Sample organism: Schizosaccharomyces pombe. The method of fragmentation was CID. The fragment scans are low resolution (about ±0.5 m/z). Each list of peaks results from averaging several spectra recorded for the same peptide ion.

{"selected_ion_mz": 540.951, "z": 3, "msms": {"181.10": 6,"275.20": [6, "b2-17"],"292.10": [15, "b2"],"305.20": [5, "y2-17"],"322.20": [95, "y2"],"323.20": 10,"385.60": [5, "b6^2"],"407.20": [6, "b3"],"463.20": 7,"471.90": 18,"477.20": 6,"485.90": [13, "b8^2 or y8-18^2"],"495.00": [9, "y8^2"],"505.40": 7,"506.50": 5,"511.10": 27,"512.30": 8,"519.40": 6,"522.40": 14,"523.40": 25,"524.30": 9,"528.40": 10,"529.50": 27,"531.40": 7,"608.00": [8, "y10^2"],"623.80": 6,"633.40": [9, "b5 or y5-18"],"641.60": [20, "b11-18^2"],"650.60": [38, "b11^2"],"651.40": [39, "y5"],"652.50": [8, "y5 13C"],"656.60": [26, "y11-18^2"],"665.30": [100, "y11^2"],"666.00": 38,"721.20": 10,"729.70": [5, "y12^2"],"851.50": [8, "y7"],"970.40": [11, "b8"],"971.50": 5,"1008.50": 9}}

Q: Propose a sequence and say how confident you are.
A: YQDILHSIITDFR
How sure: 0.99